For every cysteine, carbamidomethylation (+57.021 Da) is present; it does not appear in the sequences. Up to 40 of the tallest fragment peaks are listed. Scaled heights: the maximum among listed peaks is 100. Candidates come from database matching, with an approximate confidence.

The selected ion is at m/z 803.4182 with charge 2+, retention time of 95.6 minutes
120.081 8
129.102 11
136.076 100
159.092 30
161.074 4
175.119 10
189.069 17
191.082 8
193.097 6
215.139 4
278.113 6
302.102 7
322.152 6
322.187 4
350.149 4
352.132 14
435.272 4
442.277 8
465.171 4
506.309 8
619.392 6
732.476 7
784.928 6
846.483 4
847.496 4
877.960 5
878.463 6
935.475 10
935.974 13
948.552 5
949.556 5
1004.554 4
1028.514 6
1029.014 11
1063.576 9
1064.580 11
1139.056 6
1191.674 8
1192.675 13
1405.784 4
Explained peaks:
* 175.119 = y1
* 442.277 = y4
* 846.483 = y8
* 1004.554 = y10
* 215.139 = a2
* 120.081 = imm. F
Best match: EIDPFSAFSGIPGIR (highly likely)
Precursor error: +1.2 ppm; Intensity explained: 9%; Bonds covered: 4 of 14; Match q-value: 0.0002; From protein: Uncharacterized protein (Esi_0043_0110, D8LN65); Species: Ectocarpus siliculosus; Order taken from the database: E1-F5, S6-A7, F8-I11, P12-I14
Likely also present: MGYWDADYNVKDTDILALFR, charge 3, m/z 802.72; its peaks: b2 189.069, y2 322.187, b3 352.132, y3 435.272, y4 506.309, y5 619.392, y6 732.476, y8 948.552, y9 1063.576, y10 1191.674

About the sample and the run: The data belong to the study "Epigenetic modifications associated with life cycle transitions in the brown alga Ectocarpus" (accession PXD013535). Species sampled: Ectocarpus siliculosus. Conditions of this sample: strain: Ec32; material: histones from isolated nuclei; extract: acid-extracted histones, SDS-PAGE gel band, protease digest. Proteolysis was carried out with trypsin. Recorded with HCD fragmentation (instrument: Q Exactive HF-X).